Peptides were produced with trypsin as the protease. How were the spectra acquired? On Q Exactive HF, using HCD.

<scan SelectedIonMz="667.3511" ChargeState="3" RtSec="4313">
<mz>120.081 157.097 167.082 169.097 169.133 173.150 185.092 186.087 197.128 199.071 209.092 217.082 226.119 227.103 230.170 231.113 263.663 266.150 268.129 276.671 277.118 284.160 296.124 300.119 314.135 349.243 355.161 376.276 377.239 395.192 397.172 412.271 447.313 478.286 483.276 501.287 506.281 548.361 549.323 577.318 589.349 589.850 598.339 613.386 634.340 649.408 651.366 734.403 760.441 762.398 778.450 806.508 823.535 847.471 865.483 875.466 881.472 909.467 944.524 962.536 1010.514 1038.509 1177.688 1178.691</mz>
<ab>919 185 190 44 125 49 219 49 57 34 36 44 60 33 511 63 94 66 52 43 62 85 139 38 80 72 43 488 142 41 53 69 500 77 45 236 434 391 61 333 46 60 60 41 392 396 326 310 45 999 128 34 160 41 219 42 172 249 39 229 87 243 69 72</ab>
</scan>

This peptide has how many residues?
14 residues long.

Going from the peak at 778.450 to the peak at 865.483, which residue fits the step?
The peaks are 87.033 apart, matching serine (S) with residue mass 87.032.

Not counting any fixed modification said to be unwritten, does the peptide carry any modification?
Yes, the peptide bears a TMT 6/10/11-plex tag on the N-terminus and a TMT 6/10/11-plex tag on K14.

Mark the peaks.
- 120.08: immonium F
- 157.10: int(PS-28)
- 167.08: int(PS-18)
- 185.09: int(PS)
- 186.09: int(GQ)
- 199.07: int(SE-18)
- 209.09: int(EP-18)
- 217.08: int(SE)
- 227.10: int(EP)
- 230.17: cleaved tag
- 277.12: int(FE)
- 296.12: int(EPS-18)
- 314.14: int(EPS)
- 349.24: a1
- 376.28: y1
- 377.24: b1
- 447.31: y2
- 478.29: a2
- 506.28: b2
- 548.36: y3
- 549.32: a3
- 577.32: b3
- 634.34: b4
- 649.41: y4
- 734.40: a5
- 760.44: y5-18
- 762.40: b5
- 778.45: y5
- 847.47: y6-18
- 865.48: y6
- 881.47: a6
- 909.47: b6
- 944.52: y7-18
- 962.54: y7
- 1010.51: a7
- 1038.51: b7

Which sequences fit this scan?
(+229.16)-FEAGQFEPSETTAK(+229.16)
Probability: 0.99

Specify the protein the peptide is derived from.
Cytochrome c oxidase assembly factor 6 homolog (COA6, Q5JTJ3), residues 111 to 124.